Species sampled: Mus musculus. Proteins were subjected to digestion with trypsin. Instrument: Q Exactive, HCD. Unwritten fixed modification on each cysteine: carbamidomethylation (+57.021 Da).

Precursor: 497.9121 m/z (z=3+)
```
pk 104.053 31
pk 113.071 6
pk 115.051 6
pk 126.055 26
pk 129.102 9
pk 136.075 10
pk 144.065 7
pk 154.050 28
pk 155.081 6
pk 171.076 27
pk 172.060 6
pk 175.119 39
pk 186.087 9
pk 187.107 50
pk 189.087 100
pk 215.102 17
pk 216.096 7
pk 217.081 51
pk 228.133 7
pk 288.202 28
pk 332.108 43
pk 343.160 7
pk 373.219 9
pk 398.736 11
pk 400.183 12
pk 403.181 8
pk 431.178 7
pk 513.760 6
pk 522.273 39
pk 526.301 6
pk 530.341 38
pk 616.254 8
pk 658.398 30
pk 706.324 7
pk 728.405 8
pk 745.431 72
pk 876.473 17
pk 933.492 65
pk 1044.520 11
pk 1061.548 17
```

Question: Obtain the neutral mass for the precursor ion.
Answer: With 1.00728 as the proton mass, (m/z − 1.00728) × 3 = 1490.714 Da.

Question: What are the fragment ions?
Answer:
189.087: a2+
745.431: y5+
933.492: y7+
217.081: b2+
187.107: internal-DV-CO
332.108: b3+
175.119: y1+
522.273: y8-H2O++
530.341: y3+
104.053: Imm-M
658.398: y4+
288.202: y2+
215.102: internal-DV
1061.548: y8+
876.473: y6+
400.183: internal-DVQG
1044.520: y8-NH3+
373.219: y5++
186.087: internal-QG
728.405: y5-NH3+
616.254: b6+
403.181: a4+
431.178: b4+
343.160: internal-DVQ
228.133: internal-VQ
216.096: internal-SQ

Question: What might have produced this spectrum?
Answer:
1) SEDVQGMSQK[GG]IR	0.99

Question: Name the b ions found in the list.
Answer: b2, b3, b4 and b6.